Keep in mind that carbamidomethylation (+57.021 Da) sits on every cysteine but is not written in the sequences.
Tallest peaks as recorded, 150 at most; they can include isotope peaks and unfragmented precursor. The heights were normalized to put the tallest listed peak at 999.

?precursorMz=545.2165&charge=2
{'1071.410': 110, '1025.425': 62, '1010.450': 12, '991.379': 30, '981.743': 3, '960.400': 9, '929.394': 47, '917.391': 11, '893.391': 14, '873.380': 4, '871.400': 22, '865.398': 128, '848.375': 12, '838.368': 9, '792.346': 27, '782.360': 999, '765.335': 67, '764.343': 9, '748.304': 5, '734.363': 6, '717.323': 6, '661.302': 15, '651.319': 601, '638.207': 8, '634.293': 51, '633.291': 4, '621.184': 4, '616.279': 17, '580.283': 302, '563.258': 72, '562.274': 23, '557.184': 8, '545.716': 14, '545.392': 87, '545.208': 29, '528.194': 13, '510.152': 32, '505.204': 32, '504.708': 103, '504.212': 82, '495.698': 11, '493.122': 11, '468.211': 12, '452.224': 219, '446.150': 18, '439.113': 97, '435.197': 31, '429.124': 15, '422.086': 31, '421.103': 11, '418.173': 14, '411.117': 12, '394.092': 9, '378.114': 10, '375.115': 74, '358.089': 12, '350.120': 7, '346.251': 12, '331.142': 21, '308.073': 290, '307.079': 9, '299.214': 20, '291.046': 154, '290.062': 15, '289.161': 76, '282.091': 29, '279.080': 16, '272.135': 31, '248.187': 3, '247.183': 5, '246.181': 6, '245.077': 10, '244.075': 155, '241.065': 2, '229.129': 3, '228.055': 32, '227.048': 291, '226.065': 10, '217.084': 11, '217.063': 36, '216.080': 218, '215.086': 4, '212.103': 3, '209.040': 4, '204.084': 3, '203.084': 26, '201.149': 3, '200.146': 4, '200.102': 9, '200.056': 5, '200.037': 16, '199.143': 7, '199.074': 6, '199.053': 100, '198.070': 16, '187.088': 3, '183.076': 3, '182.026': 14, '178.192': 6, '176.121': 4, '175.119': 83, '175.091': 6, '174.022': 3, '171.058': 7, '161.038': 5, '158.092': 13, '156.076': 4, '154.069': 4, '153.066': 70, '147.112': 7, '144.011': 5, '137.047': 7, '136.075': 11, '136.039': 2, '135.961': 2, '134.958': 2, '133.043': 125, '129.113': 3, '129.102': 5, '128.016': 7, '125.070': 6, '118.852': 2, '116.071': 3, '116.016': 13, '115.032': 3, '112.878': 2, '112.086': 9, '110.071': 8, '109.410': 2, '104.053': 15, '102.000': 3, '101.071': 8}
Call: CM[+15.9949]MAQYNR, probability 99%
PTMs: oxidation on M2
Theoretical neutral mass: 1088.4202 Da
Error: -1.6 ppm
Intensity explained: 64%
Backbone bonds with an ion: 7 of 7
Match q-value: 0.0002
Peak annotations:
782.36  y(6)
651.32  y(5)
580.28  y(4)
308.07  b(2)
452.22  y(3)
244.08  b(2)-CH4SO
865.40  y(7)-CH4SO
133.04  a(1)
439.11  b(3)
175.12  y(1)
289.16  y(2)
375.12  b(3)-CH4SO
563.26  y(4)-NH3
765.34  y(6)-NH3
634.29  y(5)-NH3
929.39  y(7)
510.15  b(4)
435.20  y(3)-NH3
272.14  y(2)-NH3
203.08  MA internal
562.27  y(4)-H2O
331.14  MAQ internal
446.15  b(4)-CH4SO
104.05  immonium M
290.06  b(2)-H2O
158.09  y(1)-NH3
411.12  a(3)
136.08  immonium Y
421.10  b(3)-H2O
245.08  b(2)-CH4SO M+1
112.09  immonium R-NH3
200.10  AQ internal
101.07  immonium Q
638.21  b(5)
350.12  M[+15.9949]MA internal
175.09  MA-CO internal
621.18  b(5)-NH3
176.12  y(1) M+1
129.11  immonium R

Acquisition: Cell lysates digested, peptides fractionated into many fractions (possibly stable isotope labelled), analysed by LC-MS/MS on an Orbitrap Fusion Lumos; reanalysed with MaxQuant. The sample: material: cells. Protease: trypsin. What were the spectra measured on? Orbitrap Fusion Lumos.